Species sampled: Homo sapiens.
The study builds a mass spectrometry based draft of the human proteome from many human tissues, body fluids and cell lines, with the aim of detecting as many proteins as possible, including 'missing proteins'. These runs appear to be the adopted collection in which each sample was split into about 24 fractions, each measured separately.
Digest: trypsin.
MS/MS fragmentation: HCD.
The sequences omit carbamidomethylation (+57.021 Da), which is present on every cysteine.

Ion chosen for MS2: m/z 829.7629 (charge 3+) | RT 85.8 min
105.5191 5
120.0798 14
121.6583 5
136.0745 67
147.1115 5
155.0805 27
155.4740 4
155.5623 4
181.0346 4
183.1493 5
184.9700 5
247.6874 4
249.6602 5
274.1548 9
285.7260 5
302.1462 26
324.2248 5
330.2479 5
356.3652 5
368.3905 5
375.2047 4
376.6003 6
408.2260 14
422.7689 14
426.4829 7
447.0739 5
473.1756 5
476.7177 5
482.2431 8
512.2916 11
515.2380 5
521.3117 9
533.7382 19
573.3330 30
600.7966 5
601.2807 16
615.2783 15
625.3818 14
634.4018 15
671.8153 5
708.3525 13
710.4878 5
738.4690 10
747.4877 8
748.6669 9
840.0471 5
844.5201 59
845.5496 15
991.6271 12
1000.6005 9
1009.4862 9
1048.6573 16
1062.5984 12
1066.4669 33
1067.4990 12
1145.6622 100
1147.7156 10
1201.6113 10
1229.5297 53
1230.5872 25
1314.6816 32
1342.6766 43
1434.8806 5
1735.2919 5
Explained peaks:
* 147.1115 = y1 +K
* 408.2260 = y3 +NF
* 521.3117 = y4 +I
* 634.4018 = y5 +L
* 747.4877 = y6 +I
* 844.5201 = y7 +P
* 422.7689 = y7^2+
* 1145.6622 = y10 +PGF
* 573.3330 = y10^2+
* 482.2431 = b4
* 708.3525 = b6 +PE
* 1066.4669 = b9 +WN[Deamidated]G
* 533.7382 = b9^2+
* 1229.5297 = b10 +Y
* 615.2783 = b10^2+
* 671.8153 = b11^2+ +I
* 155.0805 = int PG
* 375.2047 = int INF
* 120.0798 = imm(F)
* 136.0745 = imm(Y)
Best hit: NPNRPEWN[Deamidated]GYIPGFPILINFK 0.99
PTMs: deamidation on N8
Chemical formula: C119H171N29O30
Bonds covered: 11 of 20
Organism: Homo sapiens
Observed mass: 2486.267 Da
Order not shown by the fragments: N1-R4, P5-E6, W7-G9, P12-F14, N19-F20